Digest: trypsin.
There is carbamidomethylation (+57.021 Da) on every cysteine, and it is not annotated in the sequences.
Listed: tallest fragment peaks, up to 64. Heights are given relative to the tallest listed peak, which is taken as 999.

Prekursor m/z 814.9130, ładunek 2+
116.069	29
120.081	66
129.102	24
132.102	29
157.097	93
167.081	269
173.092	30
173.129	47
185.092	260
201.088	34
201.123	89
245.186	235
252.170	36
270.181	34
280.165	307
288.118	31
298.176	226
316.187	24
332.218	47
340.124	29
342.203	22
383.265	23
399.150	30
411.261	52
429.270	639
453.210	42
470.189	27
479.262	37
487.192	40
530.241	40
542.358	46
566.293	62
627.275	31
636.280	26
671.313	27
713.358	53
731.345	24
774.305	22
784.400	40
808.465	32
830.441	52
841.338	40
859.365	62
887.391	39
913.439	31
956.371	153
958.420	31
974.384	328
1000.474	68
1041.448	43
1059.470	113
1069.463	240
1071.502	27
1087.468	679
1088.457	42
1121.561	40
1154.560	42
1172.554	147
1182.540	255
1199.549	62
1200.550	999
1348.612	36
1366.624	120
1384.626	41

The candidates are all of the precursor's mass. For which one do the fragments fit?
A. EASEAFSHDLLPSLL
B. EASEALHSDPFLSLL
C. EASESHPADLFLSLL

A (EASEAFSHDLLPSLL).

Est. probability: 99%
Peak annotations: {"120.08": "immonium F", "132.10": "y1", "157.10": "internal PS-CO", "167.08": "internal PS-H2O", "173.09": "a2", "173.13": "internal SL-CO", "185.09": "internal PS", "201.09": "b2", "201.12": "internal SL", "245.19": "y2", "280.17": "internal LPS-H2O", "288.12": "b3", "298.18": "internal LPS", "332.22": "y3", "340.12": "internal SHD", "342.20": "internal DLL", "399.15": "b4-H2O", "411.26": "y4-H2O", "429.27": "y4", "453.21": "internal SHDL", "470.19": "b5-H2O", "479.26": "internal HDLL", "487.19": "internal FSHD", "542.36": "y5", "859.37": "b8", "956.37": "b9-H2O", "974.38": "b9", "1059.47": "a10", "1069.46": "b10-H2O", "1087.47": "b10", "1172.55": "a11", "1182.54": "b11-H2O", "1200.55": "b11", "1366.62": "b13-H2O", "1384.63": "b13"}